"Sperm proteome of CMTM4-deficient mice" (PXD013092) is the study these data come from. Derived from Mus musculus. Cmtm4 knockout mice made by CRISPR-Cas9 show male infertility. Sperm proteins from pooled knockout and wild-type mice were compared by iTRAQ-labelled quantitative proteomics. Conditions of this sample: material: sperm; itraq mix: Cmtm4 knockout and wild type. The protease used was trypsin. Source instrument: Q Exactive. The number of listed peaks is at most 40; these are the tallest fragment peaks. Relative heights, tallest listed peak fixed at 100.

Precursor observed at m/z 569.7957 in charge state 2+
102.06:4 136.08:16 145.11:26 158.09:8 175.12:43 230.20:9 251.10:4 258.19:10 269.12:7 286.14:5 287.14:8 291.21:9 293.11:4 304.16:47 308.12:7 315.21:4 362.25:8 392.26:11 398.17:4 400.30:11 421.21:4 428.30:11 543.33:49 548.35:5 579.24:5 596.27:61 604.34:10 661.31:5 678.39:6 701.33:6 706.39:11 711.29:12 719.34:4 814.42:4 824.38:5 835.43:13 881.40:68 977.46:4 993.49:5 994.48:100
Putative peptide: (itraq4)-LGLDYEER - firm
Modifications: an iTRAQ 4-plex tag on the N-terminus | Calculated mass: 1137.5788 Da | Precursor mass error: -1.7 ppm | Intensity explained: 69% | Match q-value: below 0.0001 | Protein's organism: Mus musculus | Neutral mass: 1137.577 Da
Assignments: 175.12 y1, 304.16 y2, 596.27 y4, 711.29 y5, 824.38 y6, 881.40 y7, 258.19 b1, 315.21 b2, 428.30 b3, 543.33 b4, 706.39 b5, 835.43 b6, 158.09 y1-NH3, 287.14 y2-NH3, 579.24 y4-NH3, 230.20 a1, 400.30 a3, 678.39 a5, 286.14 internal GLD, 293.11 internal YE, 102.06 imm E, 136.08 imm Y, 145.11 intact tag